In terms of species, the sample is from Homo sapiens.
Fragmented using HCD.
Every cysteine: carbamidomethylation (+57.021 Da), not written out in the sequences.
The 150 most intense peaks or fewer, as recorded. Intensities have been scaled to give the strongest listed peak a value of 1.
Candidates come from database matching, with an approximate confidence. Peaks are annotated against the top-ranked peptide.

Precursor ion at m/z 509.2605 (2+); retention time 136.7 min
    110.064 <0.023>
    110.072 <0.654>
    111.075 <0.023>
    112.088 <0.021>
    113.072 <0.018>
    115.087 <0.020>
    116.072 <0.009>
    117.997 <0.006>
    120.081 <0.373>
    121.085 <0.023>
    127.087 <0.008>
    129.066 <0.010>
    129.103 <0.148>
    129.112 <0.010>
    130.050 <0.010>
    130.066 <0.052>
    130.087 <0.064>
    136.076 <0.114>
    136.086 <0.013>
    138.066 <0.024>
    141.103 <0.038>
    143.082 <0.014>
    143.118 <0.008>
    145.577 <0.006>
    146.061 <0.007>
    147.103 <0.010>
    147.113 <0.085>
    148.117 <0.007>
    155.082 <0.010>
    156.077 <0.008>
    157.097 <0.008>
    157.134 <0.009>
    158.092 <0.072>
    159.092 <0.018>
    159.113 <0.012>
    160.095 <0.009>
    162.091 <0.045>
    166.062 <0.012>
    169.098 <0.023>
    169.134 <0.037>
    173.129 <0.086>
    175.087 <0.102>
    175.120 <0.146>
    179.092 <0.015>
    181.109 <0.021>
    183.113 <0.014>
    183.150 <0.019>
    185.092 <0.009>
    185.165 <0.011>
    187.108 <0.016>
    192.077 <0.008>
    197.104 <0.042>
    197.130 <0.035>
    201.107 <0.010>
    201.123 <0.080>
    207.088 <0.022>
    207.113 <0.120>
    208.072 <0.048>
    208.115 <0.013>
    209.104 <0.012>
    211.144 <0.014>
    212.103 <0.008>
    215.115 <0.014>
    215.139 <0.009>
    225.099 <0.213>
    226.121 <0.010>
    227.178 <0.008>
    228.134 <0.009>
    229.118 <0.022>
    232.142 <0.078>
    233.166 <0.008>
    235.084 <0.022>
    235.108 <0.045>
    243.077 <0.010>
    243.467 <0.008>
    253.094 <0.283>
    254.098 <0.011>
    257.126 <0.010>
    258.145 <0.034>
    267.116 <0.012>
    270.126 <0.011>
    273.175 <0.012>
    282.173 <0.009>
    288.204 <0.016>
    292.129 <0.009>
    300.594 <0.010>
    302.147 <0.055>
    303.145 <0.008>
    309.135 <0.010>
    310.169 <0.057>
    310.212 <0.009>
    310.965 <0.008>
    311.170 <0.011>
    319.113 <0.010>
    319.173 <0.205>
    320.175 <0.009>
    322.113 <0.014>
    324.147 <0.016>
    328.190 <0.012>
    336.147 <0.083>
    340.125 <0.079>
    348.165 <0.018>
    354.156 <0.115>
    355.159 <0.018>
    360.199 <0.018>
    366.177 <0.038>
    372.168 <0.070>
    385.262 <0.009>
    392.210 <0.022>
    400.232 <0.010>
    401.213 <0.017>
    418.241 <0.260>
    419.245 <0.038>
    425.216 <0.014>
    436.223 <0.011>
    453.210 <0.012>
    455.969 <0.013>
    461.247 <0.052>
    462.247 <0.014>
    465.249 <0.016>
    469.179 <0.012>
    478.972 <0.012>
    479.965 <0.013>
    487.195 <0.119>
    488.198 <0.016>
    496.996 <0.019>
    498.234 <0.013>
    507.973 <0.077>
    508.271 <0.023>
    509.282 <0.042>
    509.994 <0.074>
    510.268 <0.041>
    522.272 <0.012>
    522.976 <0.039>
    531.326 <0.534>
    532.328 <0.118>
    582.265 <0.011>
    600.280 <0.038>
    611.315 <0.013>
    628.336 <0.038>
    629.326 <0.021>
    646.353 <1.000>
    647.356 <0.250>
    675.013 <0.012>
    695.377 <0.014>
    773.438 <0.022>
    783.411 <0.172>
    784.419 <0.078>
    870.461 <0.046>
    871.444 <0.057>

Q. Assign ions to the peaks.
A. 175.12 (y1), 232.14 (y2), 319.17 (y3), 418.24 (y4), 531.33 (y5), 646.35 (y6), 783.41 (y7), 392.21 (y7++), 235.11 (b2), 372.17 (b3), 487.20 (b4), 600.28 (b5), 158.09 (y1-NH3), 215.12 (y2-NH3), 302.15 (y3-NH3), 400.23 (y4-H2O), 401.21 (y4-NH3), 629.33 (y6-NH3), 354.16 (b3-H2O), 582.27 (b5-H2O), 207.11 (a2), 159.11 (int. VS-CO), 169.10 (int. VS-H2O), 187.11 (int. VS), 197.10 (int. SH-CO), 201.12 (int. DL-CO), 207.09 (int. SH-H2O), 225.10 (int. SH), 229.12 (int. DL), 253.09 (int. HD), 328.19 (int. DLV), 340.13 (int. SHD), 366.18 (int. HDL), 453.21 (int. SHDL), 465.25 (int. HDLV), 110.07 (imm(H)), 112.09 (imm(R-NH3)), 120.08 (imm(F)), 111.08 (imm(H) iso1), 121.09 (imm(F) iso1), 208.12 (a2 iso1), 254.10 (int. HD iso1), 320.18 (y3 iso1), 355.16 (b3-H2O iso1), 419.25 (y4 iso1), 488.20 (b4 iso1), 532.33 (y5 iso1), 647.36 (y6 iso1), 784.42 (y7 iso1)

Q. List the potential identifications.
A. FSHDLVSGR, probability 99%